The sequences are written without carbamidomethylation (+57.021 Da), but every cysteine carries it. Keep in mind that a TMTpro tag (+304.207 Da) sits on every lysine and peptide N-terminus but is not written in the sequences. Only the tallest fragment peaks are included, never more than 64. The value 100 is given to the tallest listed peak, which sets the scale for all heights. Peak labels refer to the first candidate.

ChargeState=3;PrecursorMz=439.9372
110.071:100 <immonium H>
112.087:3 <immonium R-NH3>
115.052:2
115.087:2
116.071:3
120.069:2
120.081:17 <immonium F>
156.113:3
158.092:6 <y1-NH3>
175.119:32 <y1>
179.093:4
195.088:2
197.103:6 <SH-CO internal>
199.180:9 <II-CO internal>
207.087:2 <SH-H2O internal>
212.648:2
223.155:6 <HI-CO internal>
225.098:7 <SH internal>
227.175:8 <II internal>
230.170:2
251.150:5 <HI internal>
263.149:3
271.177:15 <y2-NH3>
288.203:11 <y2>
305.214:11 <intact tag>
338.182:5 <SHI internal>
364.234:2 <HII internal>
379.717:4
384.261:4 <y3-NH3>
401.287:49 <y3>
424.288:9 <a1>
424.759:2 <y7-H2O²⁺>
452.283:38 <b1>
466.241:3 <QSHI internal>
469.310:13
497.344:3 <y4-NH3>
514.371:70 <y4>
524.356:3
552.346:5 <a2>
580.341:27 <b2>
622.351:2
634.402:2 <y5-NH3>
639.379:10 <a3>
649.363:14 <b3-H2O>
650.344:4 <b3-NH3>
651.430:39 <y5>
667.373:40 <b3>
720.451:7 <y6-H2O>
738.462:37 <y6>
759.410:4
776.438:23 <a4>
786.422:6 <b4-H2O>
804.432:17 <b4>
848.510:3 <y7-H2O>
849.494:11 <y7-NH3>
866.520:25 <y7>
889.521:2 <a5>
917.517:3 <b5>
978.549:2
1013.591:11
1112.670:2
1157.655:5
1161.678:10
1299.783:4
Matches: {"FQSHIIIR": 0.99}
Mods: only the fixed ones | Chemical formula: C55[13C]7H101N15[15N]2O14 | Theoretical neutral mass: 1316.7889 Da | Error: +0.6 ppm | Explained intensity: 89% | Bonds covered: 7 of 7 | Protein: Noelin (Olfm1, Q62609) | Residues: 315-322 | Species: Rattus norvegicus | Neutral mass: 1316.790 Da | Order not fixed by the main ion series: none

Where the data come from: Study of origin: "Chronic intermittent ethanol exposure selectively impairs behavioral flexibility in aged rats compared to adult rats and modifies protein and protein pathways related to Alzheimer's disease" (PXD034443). Derived from Rattus norvegicus. Recorded for this sample: material: hippocampus; time: young adult (8 weeks old at start); tmt mix: ethanol gavage and water gavage rats; fraction: 13. The digest was prepared with trypsin. Spectra were acquired on Q Exactive HF.